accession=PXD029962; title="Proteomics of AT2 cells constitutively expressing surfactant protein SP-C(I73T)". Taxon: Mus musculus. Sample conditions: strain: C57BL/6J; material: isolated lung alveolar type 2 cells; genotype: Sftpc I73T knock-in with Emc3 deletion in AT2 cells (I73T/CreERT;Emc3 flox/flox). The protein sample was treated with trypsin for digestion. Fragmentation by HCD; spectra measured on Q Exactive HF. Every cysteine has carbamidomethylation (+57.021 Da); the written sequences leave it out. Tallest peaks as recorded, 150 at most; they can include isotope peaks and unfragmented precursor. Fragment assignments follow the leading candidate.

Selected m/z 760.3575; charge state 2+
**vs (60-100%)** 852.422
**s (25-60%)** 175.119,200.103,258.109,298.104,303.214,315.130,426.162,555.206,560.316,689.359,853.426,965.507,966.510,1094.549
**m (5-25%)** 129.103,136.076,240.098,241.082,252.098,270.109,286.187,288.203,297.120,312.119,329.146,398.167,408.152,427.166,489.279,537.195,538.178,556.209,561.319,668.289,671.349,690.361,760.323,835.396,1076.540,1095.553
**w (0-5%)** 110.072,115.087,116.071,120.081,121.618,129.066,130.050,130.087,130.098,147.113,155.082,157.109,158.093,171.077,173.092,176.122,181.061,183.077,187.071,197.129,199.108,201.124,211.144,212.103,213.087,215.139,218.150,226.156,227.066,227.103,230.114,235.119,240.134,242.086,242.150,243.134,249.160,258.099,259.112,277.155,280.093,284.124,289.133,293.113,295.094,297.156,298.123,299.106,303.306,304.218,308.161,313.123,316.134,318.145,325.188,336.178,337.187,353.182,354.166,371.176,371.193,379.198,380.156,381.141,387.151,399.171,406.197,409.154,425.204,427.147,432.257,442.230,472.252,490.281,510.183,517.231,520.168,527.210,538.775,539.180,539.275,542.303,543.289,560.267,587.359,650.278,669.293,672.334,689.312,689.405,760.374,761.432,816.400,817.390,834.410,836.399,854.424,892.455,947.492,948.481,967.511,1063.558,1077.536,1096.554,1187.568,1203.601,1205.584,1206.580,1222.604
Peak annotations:
ion	m/z
y1 +R	175.12
y2 +K	303.21
y3 +E	432.26
y4 +G	489.28
y5 +A	560.32
y6 +E	689.36
y7 +Y	852.42
y8 +L	965.51
y9 +E	1094.55
y10 +Q	1222.60
b2 +[-17.0265]-QD	227.07
b3 +A	298.10
b4 +Q	426.16
b5 +E	555.21
b6 +L	668.29
y1-H2O	157.11
y1-NH3	158.09
y2-NH3	286.19
y4-NH3	472.25
y5-H2O	542.30
y5-NH3	543.29
y6-H2O	671.35
y6-NH3	672.33
y6-H2O(2+)	336.18
y7-H2O	834.41
y7-NH3	835.40
y8-H2O	947.49
y8-NH3	948.48
y9-H2O	1076.54
y9-H2O(2+)	538.78
y10-NH3	1205.58
b3-H2O	280.09
b4-H2O	408.15
b5-H2O	537.20
b5-NH3	538.18
b6-H2O	650.28
a3	270.11
a4	398.17
a5	527.21
internal AG	129.07
internal DA	187.07
internal AQ	200.10
internal EL-CO	215.14
internal QE-CO	230.11
internal QE-H2O	240.10
internal EL	243.13
internal LY-CO	249.16
internal QE	258.11
internal LY	277.16
internal YE	293.11
internal DAQ	315.13
internal AQE	329.15
internal QEL-H2O	353.18
internal QEL	371.19
internal EAGE	387.15
internal ELY	406.20
internal AQEL	442.23
immonium Y	136.08
y1 M+1	176.12
internal QE M+1	259.11
b3 M+1	299.11
y2 M+1	304.22
internal DAQ M+1	316.13
a4 M+1	399.17
b4-H2O M+1	409.15
b4 M+1	427.17
y4 M+1	490.28
b5-NH3 M+1	539.18
b5 M+1	556.21
y5 M+1	561.32
b6 M+1	669.29
y6 M+1	690.36
y7-NH3 M+1	836.40
y7 M+1	853.43
y7 M+2	854.42
y8 M+1	966.51
y8 M+2	967.51
y9-H2O M+1	1077.54
y9 M+1	1095.55
y9 M+2	1096.55
y10-NH3 M+1	1206.58
Leading candidate: [-17.0265]-QDAQELYEAGEKR, 99%
Modified residues: cyclisation to pyroglutamate on the N-terminus
Calculated mass: 1518.6951 Da
Share of listed intensity explained: 81%
Organism: Mus musculus
Neutral mass: 1518.700 Da
Stretches of unproven order: Q1-D2